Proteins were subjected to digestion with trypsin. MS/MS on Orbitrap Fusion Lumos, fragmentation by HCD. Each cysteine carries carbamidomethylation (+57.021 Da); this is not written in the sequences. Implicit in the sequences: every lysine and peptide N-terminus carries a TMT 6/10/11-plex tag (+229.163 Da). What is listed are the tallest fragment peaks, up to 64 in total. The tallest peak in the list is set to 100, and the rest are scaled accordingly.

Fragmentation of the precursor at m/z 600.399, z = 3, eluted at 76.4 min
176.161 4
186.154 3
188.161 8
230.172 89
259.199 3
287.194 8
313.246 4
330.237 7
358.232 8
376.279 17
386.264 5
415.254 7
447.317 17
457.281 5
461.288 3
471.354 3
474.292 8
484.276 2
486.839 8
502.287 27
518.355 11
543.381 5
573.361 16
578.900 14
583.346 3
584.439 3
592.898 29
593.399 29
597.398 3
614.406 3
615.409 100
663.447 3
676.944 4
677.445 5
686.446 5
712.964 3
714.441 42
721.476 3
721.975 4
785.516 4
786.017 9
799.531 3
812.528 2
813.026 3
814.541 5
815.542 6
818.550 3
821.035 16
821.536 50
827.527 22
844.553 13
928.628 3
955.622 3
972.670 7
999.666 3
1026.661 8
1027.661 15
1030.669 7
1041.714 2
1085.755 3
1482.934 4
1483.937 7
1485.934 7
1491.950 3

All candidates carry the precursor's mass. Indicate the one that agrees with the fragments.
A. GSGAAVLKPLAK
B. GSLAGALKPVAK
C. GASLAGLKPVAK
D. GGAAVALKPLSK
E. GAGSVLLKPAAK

Pick E, GAGSVLLKPAAK.

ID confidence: near certain
Peak identities:
615.409 y4
230.172 whole tag
714.441 b6
593.399 b8++ isotope
592.898 b8++
502.287 b4
827.527 b7
376.279 y1
447.317 y2
518.355 y3
287.194 b1
486.839 y5++
358.232 b2
474.292 a4
972.670 y5
415.254 b3
330.237 a2
686.446 a6
677.445 b10++ isotope
543.381 y6++
676.944 b10++
471.354 internal-LK
583.346 b5-H2O
584.439 internal-LLK
259.199 a1
799.531 a7
1085.755 y6
597.398 y4-H2O
484.276 b4-H2O